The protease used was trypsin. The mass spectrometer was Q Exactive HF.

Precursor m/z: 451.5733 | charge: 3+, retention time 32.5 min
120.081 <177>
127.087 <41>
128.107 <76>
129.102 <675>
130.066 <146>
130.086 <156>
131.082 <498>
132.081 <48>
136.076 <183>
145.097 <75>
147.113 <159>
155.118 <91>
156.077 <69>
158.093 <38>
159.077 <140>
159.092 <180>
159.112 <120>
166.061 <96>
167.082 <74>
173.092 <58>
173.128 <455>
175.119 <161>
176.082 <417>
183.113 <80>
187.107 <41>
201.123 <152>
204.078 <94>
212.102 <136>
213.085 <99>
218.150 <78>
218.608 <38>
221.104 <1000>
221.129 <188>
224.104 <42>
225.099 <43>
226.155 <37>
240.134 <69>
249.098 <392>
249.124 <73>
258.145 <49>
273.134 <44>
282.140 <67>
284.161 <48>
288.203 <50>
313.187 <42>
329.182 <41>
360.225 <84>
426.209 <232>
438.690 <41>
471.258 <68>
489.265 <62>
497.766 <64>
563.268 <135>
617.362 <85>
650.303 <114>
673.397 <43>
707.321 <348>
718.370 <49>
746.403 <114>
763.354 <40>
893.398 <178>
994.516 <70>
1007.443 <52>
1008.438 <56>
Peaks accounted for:
Imm-F 120.081
y1-H2O 129.102
y1-NH3 130.086
a2 131.082
y3^2 145.097
y1 147.113
b2 159.077
y2-NH3 201.123
y2 218.150
KEA internal 329.182
y4 360.225
y5-H2O 471.258
y5 489.265
y9^2 497.766
y6 617.362
y7 746.403
y9 994.516
Peptide: SATVTFEKEAAAK
Confidence in the match: 0.98
PTMs: none | Elemental formula: C59H97N15O21 | Share of listed intensity explained: 30% | Bonds covered: 9 of 12 | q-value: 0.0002 | Order not fixed by the main ion series: S1-A2, T3-V4, T5-F6